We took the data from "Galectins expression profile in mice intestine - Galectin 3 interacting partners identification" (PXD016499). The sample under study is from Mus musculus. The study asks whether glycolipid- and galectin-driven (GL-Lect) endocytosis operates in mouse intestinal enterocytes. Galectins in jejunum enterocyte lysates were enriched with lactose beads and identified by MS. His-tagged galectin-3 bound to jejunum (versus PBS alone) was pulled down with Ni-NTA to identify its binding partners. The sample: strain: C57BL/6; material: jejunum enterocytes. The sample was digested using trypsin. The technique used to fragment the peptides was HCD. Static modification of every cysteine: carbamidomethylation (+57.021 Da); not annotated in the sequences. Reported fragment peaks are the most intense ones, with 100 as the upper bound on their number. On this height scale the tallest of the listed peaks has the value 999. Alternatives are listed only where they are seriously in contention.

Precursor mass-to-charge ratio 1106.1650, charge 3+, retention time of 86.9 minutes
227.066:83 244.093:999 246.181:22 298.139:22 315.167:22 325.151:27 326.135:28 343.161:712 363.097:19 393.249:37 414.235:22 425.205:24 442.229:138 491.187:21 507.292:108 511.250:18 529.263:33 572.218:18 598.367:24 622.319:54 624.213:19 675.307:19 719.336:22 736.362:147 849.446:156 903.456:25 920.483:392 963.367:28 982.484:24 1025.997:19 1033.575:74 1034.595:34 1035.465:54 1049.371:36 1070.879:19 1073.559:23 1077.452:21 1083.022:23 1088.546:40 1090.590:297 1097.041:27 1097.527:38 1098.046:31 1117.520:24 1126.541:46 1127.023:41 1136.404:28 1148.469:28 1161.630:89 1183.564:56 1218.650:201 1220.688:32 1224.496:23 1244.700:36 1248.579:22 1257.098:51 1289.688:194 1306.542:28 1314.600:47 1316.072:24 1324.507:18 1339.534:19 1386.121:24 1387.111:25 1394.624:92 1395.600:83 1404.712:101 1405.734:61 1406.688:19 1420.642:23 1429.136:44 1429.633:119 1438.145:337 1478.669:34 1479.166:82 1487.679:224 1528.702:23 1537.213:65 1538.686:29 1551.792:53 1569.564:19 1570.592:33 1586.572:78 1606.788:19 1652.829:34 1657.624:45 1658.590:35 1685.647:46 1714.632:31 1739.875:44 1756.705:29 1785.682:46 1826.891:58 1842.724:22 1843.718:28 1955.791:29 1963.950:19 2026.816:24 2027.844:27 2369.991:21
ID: DQVVSCDFNSNSHSSTFDAGAGIALNDNFVK 0.99
PTMs: only the fixed ones
Formula: C140H210N40O52S
Theoretical neutral mass: 3315.4738 Da
Explained intensity: 79%
Cleavages seen: 28 of 30
Measured neutral mass: 3315.473 Da
Cleavage: one end was not made by the enzyme
Peak labels: 244.093 [b(2)]; 343.161 [b(3)]; 920.483 [y(8)]; 1438.145 [y(27)++]; 1090.590 [y(10)]; 1487.679 [y(28)++]; 1218.650 [y(12)]; 1289.688 [y(13)]; 849.446 [y(7)]; 736.362 [y(6)]; 442.229 [b(4)]; 1429.633 [y(27)-NH3++]; 507.292 [y(4)]; 1404.712 [y(14)]; 1394.624 [y(26)++]; 1161.630 [y(11)]; 227.066 [b(2)-NH3]; 1479.166 [y(28)-NH3++]; 1033.575 [y(9)]; 1537.213 [y(29)++]; 1826.891 [y(18)]; 1183.564 [y(23)++]; 622.319 [y(5)]; 1551.792 [y(15)]; 1257.098 [y(24)++]; 1314.600 [y(25)++]; 1126.541 [y(22)++]; 1739.875 [y(17)]; 1429.136 [y(27)-H2O++]; 393.249 [y(3)]; 1652.829 [y(16)]; 1478.669 [y(28)-H2O++]; 529.263 [b(5)]; 326.135 [b(3)-NH3]; 325.151 [b(3)-H2O]; 903.456 [y(8)-NH3]; 425.205 [b(4)-NH3]; 982.484 [y(19)++]; 1117.520 [y(22)-H2O++]; 1386.121 [y(26)-NH3++]; 1528.702 [y(29)-NH3++]; 1073.559 [y(10)-NH3]; 1083.022 [y(21)++]; 1248.579 [y(24)-NH3++]; 414.235 [a(4)]; 719.336 [y(6)-NH3]; 246.181 [y(2)]; 315.167 [a(3)]; 491.187 [internal NDNF]; 1025.997 [y(20)++]; 363.097 [internal SCD]; 1963.950 [y(19)]; 511.250 [b(5)-H2O]